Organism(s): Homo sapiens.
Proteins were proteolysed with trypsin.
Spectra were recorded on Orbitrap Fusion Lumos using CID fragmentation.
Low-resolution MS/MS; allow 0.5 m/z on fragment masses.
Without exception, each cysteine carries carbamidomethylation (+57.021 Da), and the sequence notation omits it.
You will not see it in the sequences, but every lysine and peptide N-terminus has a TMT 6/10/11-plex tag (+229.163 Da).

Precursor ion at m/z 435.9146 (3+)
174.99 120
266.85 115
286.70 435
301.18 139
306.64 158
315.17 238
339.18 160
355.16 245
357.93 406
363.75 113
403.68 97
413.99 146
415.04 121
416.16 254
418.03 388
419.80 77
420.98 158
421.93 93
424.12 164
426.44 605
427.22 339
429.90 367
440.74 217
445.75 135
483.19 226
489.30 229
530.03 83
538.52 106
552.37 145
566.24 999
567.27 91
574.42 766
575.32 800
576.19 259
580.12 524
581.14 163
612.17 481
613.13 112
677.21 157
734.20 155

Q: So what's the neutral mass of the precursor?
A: 1304.722 Da = 3 × (m/z − 1.00728).

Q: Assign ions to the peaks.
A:
174.99 y1 +R
483.19 y5
580.12 y6 +P
677.21 y7 +P
339.18 y7++
734.20 y8 +G
445.75 y9++ +R
416.16 b2 +GE
286.70 b3++ +R
315.17 b4++ +G
363.75 b5++ +P
440.74 b7++ +PG
489.30 b8++ +P
566.24 b10++ +PG
612.17 b4-NH3
429.90 p-H2O+++
581.14 y6 iso1
613.13 b4-NH3 iso1

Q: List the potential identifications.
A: GERGPPGPPGR
Match confidence: confident, 99%